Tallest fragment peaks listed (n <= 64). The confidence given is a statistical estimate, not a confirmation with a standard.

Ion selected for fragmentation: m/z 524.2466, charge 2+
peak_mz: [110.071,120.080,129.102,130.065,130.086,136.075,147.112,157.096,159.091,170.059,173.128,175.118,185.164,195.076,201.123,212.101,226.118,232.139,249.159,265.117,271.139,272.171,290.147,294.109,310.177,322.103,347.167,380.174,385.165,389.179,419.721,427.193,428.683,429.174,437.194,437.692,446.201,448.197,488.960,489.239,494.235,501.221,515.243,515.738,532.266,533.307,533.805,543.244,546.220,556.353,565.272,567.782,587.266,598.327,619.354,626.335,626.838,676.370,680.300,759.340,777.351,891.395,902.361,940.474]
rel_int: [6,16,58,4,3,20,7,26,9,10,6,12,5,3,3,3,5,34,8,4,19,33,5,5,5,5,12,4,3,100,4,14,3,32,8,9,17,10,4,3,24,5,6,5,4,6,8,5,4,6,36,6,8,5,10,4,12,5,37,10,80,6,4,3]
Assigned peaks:
175.12: y1 +R
232.14: y2 +G
347.17: y3 +D
494.24: y4 +F
565.27: y5 +A
680.30: y6 +N[Deamidated]
777.35: y7 +P
389.18: y7(2+)
891.40: y8 +N
446.20: y8(2+)
157.10: b2 +GV
271.14: b3 +N
759.34: y7-H2O
380.17: y7-H2O(2+)
437.19: y8-H2O(2+)
437.69: y8-NH3(2+)
129.10: a2
515.24: p-H2O(2+)
212.10: internal NP
546.22: internal PN[Deamidated]AFD
120.08: Imm-F
Proposed peptide: GVNPN[Deamidated]AFDGR
Est. probability: 99%
Competing matches: none close
Formula: C44H66N14O16 | Calculated monoisotopic mass: 1046.4781 Da | Error: +0.5 ppm | Measured neutral mass: 1046.479 Da

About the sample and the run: Sample conditions: material: cell lysate; treatment: vehicle (DMSO); time: 4 h. Peptides were generated by digestion with trypsin. MS/MS acquired on Orbitrap Fusion.